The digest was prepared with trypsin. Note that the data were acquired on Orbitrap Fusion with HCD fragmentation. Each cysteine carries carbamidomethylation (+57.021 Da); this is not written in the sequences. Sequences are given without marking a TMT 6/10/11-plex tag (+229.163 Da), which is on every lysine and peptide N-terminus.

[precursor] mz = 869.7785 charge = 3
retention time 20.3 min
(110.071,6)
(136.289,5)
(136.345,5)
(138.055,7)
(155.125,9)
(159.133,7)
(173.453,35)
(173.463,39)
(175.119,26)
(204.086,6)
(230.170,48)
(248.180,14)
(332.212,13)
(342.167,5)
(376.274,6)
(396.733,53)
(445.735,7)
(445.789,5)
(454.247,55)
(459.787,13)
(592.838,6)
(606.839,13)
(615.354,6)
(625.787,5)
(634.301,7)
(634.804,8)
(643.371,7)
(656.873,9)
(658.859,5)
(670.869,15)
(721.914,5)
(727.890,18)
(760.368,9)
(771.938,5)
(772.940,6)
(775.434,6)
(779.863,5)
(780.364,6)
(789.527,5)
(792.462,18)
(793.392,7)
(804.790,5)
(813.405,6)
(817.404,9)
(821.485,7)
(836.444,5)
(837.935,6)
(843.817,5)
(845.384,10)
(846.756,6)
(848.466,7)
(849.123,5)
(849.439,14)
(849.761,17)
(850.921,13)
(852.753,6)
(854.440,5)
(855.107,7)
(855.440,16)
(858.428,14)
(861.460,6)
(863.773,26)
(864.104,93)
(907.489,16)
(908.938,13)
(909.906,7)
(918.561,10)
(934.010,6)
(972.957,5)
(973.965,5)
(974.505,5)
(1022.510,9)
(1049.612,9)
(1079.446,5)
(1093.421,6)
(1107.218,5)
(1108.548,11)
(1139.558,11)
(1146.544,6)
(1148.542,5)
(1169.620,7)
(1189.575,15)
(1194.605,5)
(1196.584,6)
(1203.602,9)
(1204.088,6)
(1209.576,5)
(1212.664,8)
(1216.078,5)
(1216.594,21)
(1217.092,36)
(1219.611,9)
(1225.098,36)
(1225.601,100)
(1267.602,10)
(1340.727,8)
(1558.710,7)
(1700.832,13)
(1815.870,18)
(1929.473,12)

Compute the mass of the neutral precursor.
2606.314 Da; that is (m/z − 1.00728) times 3.

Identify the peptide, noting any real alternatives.
TKTEMYQNMDDEMKR
How sure: 0.99

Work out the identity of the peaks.
precursor-NH3^3+ = 864.104, y5^2+ = 454.247, y4^2+ = 396.733, cleaved tag = 230.170, b14^2+ = 1217.092, y1 = 175.119, precursor-H2O^3+ = 863.773, y4 = 792.462, b11 = 1815.870, b8^2+ = 727.890, y5 = 907.489, b7^2+ = 670.869, b4^2+ = 459.787, b10 = 1700.832, y3^2+ = 332.212, b10^2+ = 850.921, b6^2+ = 606.839, y11^2+ = 845.384, y8 = 1267.602, b4 = 918.561, b5 = 1049.612, y6 = 1022.510, b7 = 1340.727, y8^2+ isotope = 634.804, b6 = 1212.664, y5-NH3^2+ = 445.735, y10 = 1558.710, y8^2+ = 634.301, y12^2+ = 909.906, y4-NH3 = 775.434, y10^2+ isotope = 780.364, y8-NH3^2+ = 625.787, b3 = 789.527, y10^2+ = 779.863, b12^2+ = 972.957

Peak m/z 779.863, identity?
You are looking at y10^2+ at m/z 779.863, which corresponds to the last 10 residues (YQNMDDEMKR), charge 2+.

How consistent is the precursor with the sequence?
Expected m/z 869.7776; deviation +1.0 ppm.

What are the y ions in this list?
y1, y3, y4, y5, y6, y8, y10, y11 and y12.

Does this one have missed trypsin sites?
2 skipped, after K2 and K14.